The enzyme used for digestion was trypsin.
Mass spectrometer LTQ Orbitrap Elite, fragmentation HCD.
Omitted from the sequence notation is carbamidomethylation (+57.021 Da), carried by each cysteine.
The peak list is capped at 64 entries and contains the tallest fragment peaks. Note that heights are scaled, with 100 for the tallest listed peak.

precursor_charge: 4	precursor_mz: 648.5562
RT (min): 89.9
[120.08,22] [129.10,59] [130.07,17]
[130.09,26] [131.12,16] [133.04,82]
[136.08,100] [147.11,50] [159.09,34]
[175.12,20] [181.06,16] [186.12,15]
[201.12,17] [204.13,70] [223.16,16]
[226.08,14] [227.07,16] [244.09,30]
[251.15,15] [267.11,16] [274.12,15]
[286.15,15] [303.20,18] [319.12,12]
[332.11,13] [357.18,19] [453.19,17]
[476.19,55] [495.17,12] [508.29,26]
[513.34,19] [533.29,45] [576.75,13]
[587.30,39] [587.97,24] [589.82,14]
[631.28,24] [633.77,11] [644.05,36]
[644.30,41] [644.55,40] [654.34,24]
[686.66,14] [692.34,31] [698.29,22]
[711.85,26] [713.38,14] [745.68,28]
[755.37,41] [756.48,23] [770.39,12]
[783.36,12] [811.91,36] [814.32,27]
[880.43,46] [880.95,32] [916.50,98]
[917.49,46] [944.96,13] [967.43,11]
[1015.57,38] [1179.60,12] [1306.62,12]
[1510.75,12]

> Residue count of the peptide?
Its length is 21 residues.

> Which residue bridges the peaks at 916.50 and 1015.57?
The residue mass of valine (V) is 99.07, which matches the gap of 99.07.

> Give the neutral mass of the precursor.
Taking the proton mass 1.00728 off the m/z and then multiplying by 4 gives 2590.196 Da.

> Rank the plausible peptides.
QDLCWEHLSDEYVCSRPLVGK
Chance of being right: 0.99
Other candidates: none close

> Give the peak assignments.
{"147.11": "y1", "204.13": "y2", "303.20": "y3", "513.34": "y5", "916.50": "y8", "1015.57": "y9", "508.29": "y9++", "589.82": "y10++", "654.34": "y11++", "711.85": "y12++", "755.37": "y13++", "811.91": "y14++", "880.43": "y15++", "587.30": "y15+++", "944.96": "y16++", "692.34": "y17+++", "745.68": "y18+++", "244.09": "b2", "357.18": "b3", "129.10": "y1-H2O", "130.09": "y1-NH3", "186.12": "y2-H2O", "226.08": "b2-H2O", "227.07": "b2-NH3", "814.32": "b6-H2O", "476.19": "b7-H2O++", "633.77": "b10-H2O++", "698.29": "b11-H2O++", "644.05": "precursor-H2O++++", "644.30": "precursor-NH3++++", "201.12": "int. LS", "223.16": "int. HL-CO", "251.15": "int. HL", "267.11": "int. EH", "274.12": "int. LC", "332.11": "int. SDE", "453.19": "int. WEH", "495.17": "int. SDEY", "133.04": "imm C(cam)", "136.08": "imm Y", "159.09": "imm W", "644.55": "precursor-NH3++++ isotope"}

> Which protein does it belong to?
Latent-transforming growth factor beta-binding protein 1 (LTBP1, Q14766), residues 1523 to 1543.

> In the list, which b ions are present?
b2 and b3.